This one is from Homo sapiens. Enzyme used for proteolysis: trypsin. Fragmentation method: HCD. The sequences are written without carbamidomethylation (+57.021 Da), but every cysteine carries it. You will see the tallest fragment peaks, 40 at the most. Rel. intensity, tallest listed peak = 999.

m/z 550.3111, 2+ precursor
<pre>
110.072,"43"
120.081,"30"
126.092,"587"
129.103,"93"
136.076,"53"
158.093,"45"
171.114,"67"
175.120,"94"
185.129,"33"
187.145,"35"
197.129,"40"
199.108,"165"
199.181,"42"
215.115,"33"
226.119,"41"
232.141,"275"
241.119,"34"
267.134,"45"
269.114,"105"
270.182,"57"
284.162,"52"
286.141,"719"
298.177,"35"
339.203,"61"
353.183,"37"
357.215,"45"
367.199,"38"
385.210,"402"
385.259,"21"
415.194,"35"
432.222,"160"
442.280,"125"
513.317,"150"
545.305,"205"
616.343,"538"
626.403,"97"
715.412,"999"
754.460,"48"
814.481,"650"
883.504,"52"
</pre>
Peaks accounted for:
* 175.120 = y1
* 232.141 = y2
* 432.222 = y4
* 545.305 = y5
* 616.343 = y6
* 715.412 = y7
* 814.481 = y8
* 286.141 = b2
* 385.210 = b3
* 158.093 = y1-17
* 215.115 = y2-17
* 415.194 = y4-17
* 269.114 = b2-17
* 367.199 = b3-18
* 357.215 = a3
* 171.114 = int VA
* 185.129 = int AL
* 270.182 = int VVA
Putative peptide: (ac)-DKVVALAEGR
Assignment confidence: confident, 99%
Modified residues: acetylation on the N-terminus
Calculated monoisotopic mass: 1098.6033 Da
Bond coverage: 7 of 9
Species: Homo sapiens